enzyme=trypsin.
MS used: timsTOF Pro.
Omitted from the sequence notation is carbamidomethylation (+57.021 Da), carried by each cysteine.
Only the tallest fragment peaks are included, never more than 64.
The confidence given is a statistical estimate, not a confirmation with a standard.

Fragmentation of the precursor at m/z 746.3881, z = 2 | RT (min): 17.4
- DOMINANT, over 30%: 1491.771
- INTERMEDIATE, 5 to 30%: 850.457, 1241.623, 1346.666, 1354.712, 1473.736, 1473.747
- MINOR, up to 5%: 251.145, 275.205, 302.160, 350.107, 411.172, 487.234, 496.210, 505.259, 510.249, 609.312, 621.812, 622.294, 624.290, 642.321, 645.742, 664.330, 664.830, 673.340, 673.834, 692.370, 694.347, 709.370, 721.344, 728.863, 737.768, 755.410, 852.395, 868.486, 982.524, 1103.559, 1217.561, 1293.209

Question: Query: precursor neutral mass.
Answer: 1490.762 Da = 2 × (m/z − 1.00728).

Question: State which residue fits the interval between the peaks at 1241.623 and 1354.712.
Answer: gap=113.089; residue=leucine or isoleucine (L/I); residue mass=113.084

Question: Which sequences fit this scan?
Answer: HLCVNLIHDDKK [near certain, 99%]

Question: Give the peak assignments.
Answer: 1491.771 -> p, 1241.623 -> y10, 850.457 -> b7, 1354.712 -> y11, 755.410 -> y6, 642.321 -> y5, 1217.561 -> b10, 673.340 -> b11(2+), 275.205 -> y2, 510.249 -> b4, 505.259 -> y4, 624.290 -> b5, 487.234 -> internal-LCVN, 664.830 -> b11-17(2+), 868.486 -> y7, 982.524 -> y8, 496.210 -> internal-HDDK, 664.330 -> b11-18(2+)

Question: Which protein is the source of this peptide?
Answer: Complement C1q subcomponent subunit C (c1qc, A0A6P6M244, Carassius auratus), residues 174 to 185; number of other genes with the same peptide: 1.